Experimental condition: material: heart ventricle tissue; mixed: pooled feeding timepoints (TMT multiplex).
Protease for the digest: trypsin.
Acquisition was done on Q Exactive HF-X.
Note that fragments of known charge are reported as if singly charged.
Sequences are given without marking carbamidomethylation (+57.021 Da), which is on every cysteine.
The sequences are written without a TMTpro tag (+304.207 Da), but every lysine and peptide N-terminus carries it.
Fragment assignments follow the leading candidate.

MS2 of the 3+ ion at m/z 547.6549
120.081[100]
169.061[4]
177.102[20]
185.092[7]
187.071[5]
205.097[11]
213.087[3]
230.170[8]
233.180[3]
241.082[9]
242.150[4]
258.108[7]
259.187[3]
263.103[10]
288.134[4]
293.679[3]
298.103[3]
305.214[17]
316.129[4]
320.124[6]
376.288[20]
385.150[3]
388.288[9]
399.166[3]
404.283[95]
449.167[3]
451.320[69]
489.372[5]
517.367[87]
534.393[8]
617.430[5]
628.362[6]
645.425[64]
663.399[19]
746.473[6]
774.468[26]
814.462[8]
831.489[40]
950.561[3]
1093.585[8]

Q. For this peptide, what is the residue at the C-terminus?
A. K (lysine).

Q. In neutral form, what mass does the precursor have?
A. The calculation (m/z − 1.00728) × 3 returns 1639.943 Da.

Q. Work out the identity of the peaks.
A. imm. F (120.081), int EG-H2O (169.061), int GF-CO (177.102), int DP-CO (185.092), int EG (187.071), int GF (205.097), int DP (213.087), int IQ (242.150), int QE (258.108), int FD (263.103), cleaved tag (305.214), int GFD (320.124), a1 (376.288), b1 (404.283), int EGFD (449.167), y1 (451.320), a2 (489.372), b2 (517.367), a3 (617.430), b3 (645.425), y3 (663.399), a4 (746.473), b4 (774.468), b5-NH3 (814.462), b5 (831.489), b7 (1093.585)

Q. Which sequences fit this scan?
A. VIQEGFDPK, 99%

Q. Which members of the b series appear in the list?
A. b1, b2, b3, b4, b5 and b7.

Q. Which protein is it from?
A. Trifunctional enzyme subunit alpha, mitochondrial (HADHA, A0A9F2NGY9), residues 567 to 575.